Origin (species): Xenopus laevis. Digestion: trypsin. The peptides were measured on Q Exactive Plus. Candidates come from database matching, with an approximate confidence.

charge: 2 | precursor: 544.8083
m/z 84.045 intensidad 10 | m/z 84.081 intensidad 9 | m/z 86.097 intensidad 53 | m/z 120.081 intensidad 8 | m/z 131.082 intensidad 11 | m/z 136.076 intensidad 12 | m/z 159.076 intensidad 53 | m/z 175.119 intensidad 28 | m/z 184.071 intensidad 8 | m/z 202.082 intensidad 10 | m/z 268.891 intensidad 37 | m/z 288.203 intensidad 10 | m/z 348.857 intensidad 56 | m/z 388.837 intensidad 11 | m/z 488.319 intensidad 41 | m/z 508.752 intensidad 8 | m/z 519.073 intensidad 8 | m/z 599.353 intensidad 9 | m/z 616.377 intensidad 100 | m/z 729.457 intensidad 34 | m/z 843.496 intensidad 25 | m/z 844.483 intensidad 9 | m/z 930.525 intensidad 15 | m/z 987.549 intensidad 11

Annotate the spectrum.
175.12 y1, 288.20 y2, 488.32 y4, 616.38 y5, 729.46 y6, 843.50 y7, 930.53 y8, 987.55 y9, 159.08 b2, 599.35 y5-NH3, 131.08 a2, 184.07 int(SN-H2O), 202.08 int(SN), 84.05 imm Q-NH3, 86.10 imm L/I

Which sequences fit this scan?
TGSNIQSLLR
Assignment confidence: 99%

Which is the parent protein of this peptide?
THUMP domain-containing protein (thumpd3.L, A0A974D7M1), residues 397 to 406.

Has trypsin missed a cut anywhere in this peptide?
No, none.